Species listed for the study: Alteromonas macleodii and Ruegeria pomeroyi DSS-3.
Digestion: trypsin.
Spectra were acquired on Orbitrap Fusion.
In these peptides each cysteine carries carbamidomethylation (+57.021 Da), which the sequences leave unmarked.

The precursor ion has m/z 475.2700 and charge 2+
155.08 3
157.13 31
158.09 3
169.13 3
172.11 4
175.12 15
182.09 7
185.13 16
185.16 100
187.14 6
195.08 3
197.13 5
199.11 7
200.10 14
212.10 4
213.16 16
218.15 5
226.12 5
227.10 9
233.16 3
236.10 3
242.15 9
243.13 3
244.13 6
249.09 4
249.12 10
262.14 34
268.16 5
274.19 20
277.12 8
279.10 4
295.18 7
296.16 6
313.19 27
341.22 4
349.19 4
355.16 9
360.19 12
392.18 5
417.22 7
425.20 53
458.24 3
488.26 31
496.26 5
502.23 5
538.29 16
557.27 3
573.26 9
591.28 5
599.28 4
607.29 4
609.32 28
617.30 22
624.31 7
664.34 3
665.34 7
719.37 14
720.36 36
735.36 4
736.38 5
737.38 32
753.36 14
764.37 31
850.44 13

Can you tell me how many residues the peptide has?
It contains 8 residues.

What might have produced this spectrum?
VIQAIYDK
Confidence: 99%
Competing matches: -

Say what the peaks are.
int. AI-CO (157.13) | int. QA-CO (172.11) | int. AI (185.13) | a2 (185.16) | int. QA (200.10) | b2 (213.16) | int. IQ (242.15) | y2-H2O (244.13) | y2 (262.14) | int. YD (279.10) | y5-H2O(2+) (296.16) | int. IQA (313.19) | b3 (341.22) | y6-H2O(2+) (360.19) | int. IYD (392.18) | y7-NH3(2+) (417.22) | y3 (425.20) | y4 (538.29) | y5 (609.32) | y6-H2O (719.37) | y6-NH3 (720.36) | y6 (737.38)

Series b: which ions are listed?
b2 and b3.

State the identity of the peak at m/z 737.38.
The peak at m/z 737.38 is the ion y6, which here means the last 6 residues (QAIYDK), charge 1+.